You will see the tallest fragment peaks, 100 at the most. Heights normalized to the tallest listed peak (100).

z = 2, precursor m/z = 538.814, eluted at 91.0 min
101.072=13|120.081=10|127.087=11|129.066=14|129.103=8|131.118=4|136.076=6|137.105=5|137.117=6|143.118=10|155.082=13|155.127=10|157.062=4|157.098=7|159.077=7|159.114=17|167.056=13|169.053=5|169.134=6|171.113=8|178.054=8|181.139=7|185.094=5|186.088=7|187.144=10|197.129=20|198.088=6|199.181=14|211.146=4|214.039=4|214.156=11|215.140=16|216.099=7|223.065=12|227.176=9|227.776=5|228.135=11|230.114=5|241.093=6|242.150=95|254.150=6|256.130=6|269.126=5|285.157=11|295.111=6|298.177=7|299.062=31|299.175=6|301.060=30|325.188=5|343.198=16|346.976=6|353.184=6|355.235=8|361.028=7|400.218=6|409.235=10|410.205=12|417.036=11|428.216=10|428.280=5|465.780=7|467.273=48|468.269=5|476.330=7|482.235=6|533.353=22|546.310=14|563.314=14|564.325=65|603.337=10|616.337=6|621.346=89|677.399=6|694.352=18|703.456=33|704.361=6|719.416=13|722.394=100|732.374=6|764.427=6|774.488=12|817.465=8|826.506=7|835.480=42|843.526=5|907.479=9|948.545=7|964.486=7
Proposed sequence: GAILTGPPGTGK[Label:13C(6)15N(2)]
P(correct): 99%
Mods: a heavy SILAC label on K12
Calculated mass: 1075.6117 Da
Explained intensity: 56%
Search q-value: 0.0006
Protein: Mitochondrial inner membrane m-AAA protease component AFG3L2 (AFG3L2, Q9Y4W6)
Location: 343-354
Protein's organism: Homo sapiens
Order taken from the database: G1-A2, P8-G9, T10-G11
Peak assignments: 155.127 is y1 +K[Label:13C(6)15N(2)] | 467.273 is y5 | 564.325 is y6 +P | 621.346 is y7 +G | 722.394 is y8 +T | 835.480 is y9 +L | 129.066 is b2 +GA | 242.150 is b3 +I | 355.235 is b4 +L | 764.427 is b9 | 137.117 is y1-H2O | 546.310 is y6-H2O | 603.337 is y7-H2O | 353.184 is y8-NH3++ | 817.465 is y9-H2O | 409.235 is y9-H2O++ | 465.780 is y10-H2O++ | 101.072 is a2 | 214.156 is a3 | 127.087 is internal-GP-CO | 155.082 is internal-GP | 159.077 is internal-TG | 187.144 is internal-LT-CO | 197.129 is internal-LT-H2O | 198.088 is internal-GTG-H2O | 199.181 is internal-IL-CO | 215.140 is internal-LT | 216.099 is internal-GTG | 227.176 is internal-IL | 256.130 is internal-TGP | 410.205 is internal-PPGTG

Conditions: Sample organism: Homo sapiens. Experimental condition: strain: SNU-5; material: cells; health: stomach cancer; fraction: fraction 7. The proteins were cleaved with trypsin. The measurements used Q Exactive as the mass spectrometer and HCD for fragmentation.